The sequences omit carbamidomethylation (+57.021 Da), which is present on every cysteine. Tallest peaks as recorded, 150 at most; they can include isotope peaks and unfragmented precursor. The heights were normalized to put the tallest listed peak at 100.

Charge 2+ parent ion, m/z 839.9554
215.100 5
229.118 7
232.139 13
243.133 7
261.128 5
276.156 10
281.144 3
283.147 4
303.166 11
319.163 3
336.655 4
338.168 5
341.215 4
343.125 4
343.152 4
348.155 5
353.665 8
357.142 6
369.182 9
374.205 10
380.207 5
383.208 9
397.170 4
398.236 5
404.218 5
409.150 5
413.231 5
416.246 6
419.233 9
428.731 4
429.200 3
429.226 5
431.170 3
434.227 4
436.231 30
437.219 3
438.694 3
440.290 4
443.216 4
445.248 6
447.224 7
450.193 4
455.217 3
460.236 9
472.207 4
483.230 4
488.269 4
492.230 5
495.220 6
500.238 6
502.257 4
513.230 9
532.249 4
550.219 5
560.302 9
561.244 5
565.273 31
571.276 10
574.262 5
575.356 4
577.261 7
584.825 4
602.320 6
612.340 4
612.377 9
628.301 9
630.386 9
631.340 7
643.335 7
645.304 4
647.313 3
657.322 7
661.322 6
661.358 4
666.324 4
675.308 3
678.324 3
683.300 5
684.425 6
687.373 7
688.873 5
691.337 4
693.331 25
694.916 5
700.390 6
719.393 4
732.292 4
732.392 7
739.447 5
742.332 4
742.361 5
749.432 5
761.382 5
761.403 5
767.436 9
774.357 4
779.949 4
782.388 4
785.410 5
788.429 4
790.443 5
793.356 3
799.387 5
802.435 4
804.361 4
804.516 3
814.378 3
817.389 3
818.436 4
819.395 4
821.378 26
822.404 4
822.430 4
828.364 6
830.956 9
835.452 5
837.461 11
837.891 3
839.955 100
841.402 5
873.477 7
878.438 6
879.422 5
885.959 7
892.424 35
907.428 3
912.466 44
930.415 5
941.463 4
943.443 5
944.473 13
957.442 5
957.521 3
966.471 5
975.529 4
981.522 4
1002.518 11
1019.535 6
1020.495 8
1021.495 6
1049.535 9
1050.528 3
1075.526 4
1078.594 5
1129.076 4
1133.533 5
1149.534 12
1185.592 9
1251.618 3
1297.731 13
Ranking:
1. [Acetyl]-LFLLTHPDVPDIEK [leaning]
Observed mass: 1677.896 Da
Explained peaks: 276.16 y2 | 303.17 b2 | 398.24 b3-18 | 416.25 b3 | 612.38 b5-18 | 630.39 b5 | 688.87 y12^2+ | 700.39 y6 | 739.45 a6 | 749.43 b6-18 | 767.44 b6 | 830.96 p-18^2+ | 839.96 p^2+ | 912.47 y8 | 1049.54 y9 | 1078.59 b9 | 1133.53 y10-17

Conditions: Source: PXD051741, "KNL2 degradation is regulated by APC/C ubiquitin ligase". The sample was prepared from Arabidopsis thaliana. Experimental condition: extract: IgG bead affinity purification, in-gel tryptic digest. Peptides were produced with trypsin as the protease. Run on maXis.